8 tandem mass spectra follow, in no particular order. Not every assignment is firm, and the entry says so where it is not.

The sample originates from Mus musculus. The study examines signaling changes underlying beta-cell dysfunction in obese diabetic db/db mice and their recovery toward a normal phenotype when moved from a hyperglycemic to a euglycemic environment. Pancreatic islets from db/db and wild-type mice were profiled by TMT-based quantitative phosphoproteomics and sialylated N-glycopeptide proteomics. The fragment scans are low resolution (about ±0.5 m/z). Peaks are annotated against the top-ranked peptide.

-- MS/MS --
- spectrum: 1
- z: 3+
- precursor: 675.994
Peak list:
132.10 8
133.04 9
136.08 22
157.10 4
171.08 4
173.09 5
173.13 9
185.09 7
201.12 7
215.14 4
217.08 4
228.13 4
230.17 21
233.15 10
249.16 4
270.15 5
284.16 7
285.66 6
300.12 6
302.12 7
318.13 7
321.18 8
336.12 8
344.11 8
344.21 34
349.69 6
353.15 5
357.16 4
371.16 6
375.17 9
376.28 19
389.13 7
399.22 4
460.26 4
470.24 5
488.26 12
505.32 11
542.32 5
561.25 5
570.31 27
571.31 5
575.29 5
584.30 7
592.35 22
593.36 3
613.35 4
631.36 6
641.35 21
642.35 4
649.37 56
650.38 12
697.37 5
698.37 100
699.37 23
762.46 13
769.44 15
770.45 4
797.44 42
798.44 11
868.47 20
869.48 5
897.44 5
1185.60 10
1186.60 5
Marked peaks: 698.37 is b4; 797.44 is b5; 699.37 is b4 M+1; 868.47 is b6; 376.28 is y1; 769.44 is b11²⁺ or a5; 798.44 is b5 M+1; 336.12 is y3²⁺; 869.48 is b6 M+1; 561.25 is b9-H3PO4²⁺
ID: (tmt)-AMVS(ph)VAT(ph)GLHT(ph)LK(tmt) (50%); (tmt)-EEFYVHY(ph)VGFNRR via the M+1 peak (15%)
Neutral mass: 2024.960 Da

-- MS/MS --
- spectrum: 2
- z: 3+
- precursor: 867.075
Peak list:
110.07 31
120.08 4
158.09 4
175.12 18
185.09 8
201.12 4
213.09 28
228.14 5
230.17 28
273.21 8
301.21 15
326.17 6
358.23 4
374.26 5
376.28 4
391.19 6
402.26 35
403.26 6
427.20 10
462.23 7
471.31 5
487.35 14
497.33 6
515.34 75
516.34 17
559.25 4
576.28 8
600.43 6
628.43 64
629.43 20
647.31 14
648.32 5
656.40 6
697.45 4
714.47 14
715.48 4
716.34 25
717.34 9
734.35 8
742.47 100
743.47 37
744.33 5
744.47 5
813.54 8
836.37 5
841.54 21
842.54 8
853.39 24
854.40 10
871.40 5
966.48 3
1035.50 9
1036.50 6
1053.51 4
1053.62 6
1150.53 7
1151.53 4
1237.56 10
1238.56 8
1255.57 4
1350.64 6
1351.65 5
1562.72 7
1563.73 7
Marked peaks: 742.47 is b5; 515.34 is b3; 628.43 is b4; 743.47 is b5 M+1; 402.26 is b2; 110.07 is immonium H; 853.39 is y8-H2O; 841.54 is b6; 629.43 is b4 M+1; 175.12 is y1; 516.34 is b3 M+1; 301.21 is b1; 487.35 is a3; 647.31 is y6; 714.47 is a5; 842.54 is b6 M+1; 576.28 is y5; 734.35 is y7; 813.54 is a6; 273.21 is a1; 462.23 is y4; 391.19 is y3; 403.26 is b2 M+1; 600.43 is a4; 497.33 is b3-H2O; 1053.62 is b8; 871.40 is y8; 648.32 is y6 M+1; 559.25 is y5-NH3; 158.09 is y1-NH3; 966.48 is y9-H2O
ID: (tmt)-ATLLNVPDLS(ph)DS(ph)IHSANASER (65%); (tmt)-ATLLNVPDLS(ph)DSIHS(ph)ANASER (35%)
Too few site-determining ions to place the modification firmly.
Protein's organism: Mus musculus
Neutral mass: 2598.203 Da

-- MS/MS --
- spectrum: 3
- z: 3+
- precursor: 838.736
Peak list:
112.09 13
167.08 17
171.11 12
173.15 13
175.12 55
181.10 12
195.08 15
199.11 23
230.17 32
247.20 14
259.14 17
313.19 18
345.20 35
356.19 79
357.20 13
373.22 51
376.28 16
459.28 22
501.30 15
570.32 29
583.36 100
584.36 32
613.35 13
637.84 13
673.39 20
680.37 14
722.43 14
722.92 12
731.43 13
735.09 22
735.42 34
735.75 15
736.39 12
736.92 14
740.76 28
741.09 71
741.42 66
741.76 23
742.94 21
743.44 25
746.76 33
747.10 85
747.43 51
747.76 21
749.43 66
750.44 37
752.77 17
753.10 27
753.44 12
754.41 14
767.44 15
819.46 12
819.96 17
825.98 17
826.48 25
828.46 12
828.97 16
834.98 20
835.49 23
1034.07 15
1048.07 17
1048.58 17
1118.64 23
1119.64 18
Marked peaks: 583.36 is y5; 747.10 is b17³⁺; 356.19 is y3-NH3; 749.43 is y7-H3PO4; 175.12 is y1; 373.22 is y3; 345.20 is b1; 735.42 is b10²⁺; 584.36 is y5 M+1; 570.32 is b3-H3PO4; 743.44 is y13²⁺; 1118.64 is y11-H3PO4; 1119.64 is y11-H3PO4 M+1; 259.14 is y2-NH3; 501.30 is b2; 357.20 is y3-NH3 M+1; 637.84 is y12-H3PO4²⁺
ID: (tmt)-DRS(ph)PS(ph)PLRGNVVPS(ph)PLPTR (99%)
Share of listed intensity explained: 41%
Protein's organism: Mus musculus
Neutral mass: 2513.186 Da

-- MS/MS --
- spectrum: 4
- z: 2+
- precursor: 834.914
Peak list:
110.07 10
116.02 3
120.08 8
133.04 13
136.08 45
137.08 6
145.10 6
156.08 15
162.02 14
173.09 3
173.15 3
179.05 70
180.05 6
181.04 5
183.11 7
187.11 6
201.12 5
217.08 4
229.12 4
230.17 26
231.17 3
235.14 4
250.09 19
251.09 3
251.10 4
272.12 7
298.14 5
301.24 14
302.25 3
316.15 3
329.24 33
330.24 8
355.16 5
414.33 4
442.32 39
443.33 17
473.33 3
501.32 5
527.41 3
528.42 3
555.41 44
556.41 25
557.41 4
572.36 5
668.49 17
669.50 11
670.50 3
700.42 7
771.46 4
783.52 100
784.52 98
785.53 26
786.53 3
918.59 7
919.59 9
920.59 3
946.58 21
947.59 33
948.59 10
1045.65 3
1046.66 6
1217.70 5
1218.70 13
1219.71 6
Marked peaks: 783.52 is b4; 329.24 is b1; 301.24 is a1
ID: (tmt)-VY(ph)PNTDLT(ph)K(tmt) (55%); (tmt)-VYPNT(ph)DLT(ph)K(tmt) (35%)
Too few site-determining ions to place the modification firmly.
Neutral mass: 1667.813 Da

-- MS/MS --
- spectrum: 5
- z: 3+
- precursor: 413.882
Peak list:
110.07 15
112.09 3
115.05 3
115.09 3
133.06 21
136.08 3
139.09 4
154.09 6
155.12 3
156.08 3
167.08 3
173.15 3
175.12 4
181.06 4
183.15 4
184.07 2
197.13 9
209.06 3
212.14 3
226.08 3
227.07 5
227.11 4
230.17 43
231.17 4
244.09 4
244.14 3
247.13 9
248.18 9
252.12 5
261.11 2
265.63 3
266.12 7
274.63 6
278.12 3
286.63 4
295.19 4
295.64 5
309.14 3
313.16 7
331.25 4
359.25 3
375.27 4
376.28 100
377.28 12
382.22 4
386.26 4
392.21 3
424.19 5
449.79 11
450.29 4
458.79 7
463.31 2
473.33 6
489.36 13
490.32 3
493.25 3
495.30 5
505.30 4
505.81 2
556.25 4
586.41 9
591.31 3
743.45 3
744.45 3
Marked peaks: 110.07 is immonium H; 489.36 is y3; 248.18 is b2²⁺; 495.30 is b2; 244.09 is y2-H3PO4; 175.12 is y1; 744.45 is y5
ID: (tmt)-QHRVFS(ph)R via the M+1 peak (50%); (tmt)-Q(deam)HRVFS(ph)R (25%)
Deamidation and a 13C precursor both add about 1 Da.
Neutral mass: 1238.624 Da (M+1 peak)

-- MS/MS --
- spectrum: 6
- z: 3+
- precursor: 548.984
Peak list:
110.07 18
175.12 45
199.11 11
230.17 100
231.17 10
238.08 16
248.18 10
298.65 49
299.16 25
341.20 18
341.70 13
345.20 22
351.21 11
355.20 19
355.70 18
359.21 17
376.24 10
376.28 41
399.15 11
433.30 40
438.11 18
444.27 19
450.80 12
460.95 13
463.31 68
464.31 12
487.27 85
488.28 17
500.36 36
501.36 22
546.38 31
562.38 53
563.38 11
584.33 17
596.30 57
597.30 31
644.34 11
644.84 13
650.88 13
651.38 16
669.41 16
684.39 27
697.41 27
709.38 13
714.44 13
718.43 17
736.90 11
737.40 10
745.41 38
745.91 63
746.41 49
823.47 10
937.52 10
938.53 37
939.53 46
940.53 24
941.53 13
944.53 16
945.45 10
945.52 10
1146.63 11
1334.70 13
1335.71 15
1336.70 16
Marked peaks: no assignments
ID: unidentified
Neutral mass: 1643.930 Da

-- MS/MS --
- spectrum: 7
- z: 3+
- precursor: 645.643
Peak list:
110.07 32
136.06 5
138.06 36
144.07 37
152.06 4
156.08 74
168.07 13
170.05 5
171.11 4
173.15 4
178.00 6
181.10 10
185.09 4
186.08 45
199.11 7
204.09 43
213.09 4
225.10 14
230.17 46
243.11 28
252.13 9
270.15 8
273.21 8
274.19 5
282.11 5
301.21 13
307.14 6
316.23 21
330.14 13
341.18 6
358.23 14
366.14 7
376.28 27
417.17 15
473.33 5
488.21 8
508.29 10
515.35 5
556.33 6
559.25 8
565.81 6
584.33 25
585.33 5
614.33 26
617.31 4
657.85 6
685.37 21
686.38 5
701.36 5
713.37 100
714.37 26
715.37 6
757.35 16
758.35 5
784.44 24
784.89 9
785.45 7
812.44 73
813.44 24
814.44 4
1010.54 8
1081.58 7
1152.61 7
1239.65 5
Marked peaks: no assignments
ID: unknown
Neutral mass: 1933.907 Da

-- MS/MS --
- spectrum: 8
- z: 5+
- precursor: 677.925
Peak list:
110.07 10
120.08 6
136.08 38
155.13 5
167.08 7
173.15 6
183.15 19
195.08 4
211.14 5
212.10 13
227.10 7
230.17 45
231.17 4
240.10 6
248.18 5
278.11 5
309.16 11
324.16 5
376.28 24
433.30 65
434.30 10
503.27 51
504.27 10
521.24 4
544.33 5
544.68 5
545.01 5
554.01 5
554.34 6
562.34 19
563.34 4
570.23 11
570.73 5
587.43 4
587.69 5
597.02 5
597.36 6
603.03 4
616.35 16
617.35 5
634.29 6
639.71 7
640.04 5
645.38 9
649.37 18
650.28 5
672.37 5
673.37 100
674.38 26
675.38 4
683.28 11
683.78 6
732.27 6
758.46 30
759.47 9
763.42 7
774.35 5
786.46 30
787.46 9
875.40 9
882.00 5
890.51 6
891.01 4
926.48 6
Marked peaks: no assignments
ID: no reliable match
Neutral mass: 3384.589 Da